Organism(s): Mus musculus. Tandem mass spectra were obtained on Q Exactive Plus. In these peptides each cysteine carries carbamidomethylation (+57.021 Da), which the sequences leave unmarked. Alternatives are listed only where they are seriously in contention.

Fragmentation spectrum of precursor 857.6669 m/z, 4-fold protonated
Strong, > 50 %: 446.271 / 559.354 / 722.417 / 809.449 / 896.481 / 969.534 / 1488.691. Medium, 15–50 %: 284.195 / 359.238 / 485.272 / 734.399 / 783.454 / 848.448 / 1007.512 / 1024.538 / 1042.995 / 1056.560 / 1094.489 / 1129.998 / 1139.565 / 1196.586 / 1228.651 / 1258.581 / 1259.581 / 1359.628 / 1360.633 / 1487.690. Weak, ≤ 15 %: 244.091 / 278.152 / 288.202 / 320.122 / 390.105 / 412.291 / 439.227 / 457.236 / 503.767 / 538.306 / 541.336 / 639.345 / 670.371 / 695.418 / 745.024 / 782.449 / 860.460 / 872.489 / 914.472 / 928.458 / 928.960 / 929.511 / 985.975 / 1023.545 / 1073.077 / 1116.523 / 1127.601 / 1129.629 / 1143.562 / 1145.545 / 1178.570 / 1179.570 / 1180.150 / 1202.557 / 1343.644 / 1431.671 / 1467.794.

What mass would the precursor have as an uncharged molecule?
3426.638 Da, found by subtracting 1.00728 from the m/z and multiplying the difference by 4.

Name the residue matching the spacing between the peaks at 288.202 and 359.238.
Observed difference: 71.036. Matching residue: alanine (A). Residue mass: 71.037.

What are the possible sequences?
GLKLEELWLDRNPMCDNFGDQSSYISAIR (firm, 99%)

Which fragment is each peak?
244.091 is internal-DQ, 288.202 is y2+, 320.122 is internal-FGD, 359.238 is y3+, 390.105 is internal-CDN, 412.291 is b4+, 446.271 is y4+, 485.272 is b8++, 503.767 is y9-H2O++, 541.336 is b5+, 559.354 is y5+, 670.371 is b6+, 722.417 is y6+, 734.399 is b12++, 783.454 is b7+, 809.449 is y7+, 848.448 is b14++, 896.481 is y8+, 928.458 is b15++, 928.960 is b15++ M+1, 969.534 is b8+, 985.975 is b16++, 1007.512 is y9-NH3+, 1024.538 is y9+, 1042.995 is b17++, 1116.523 is b18++, 1139.565 is y10+, 1178.570 is y11-H2O+, 1179.570 is y11-NH3+, 1196.586 is y11+, 1202.557 is b20++, 1343.644 is y12+, 1467.794 is b12+

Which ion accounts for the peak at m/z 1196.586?
For m/z 1196.586, the assignment is y11+: the last 11 residues (GDQSSYISAIR), charge 1+.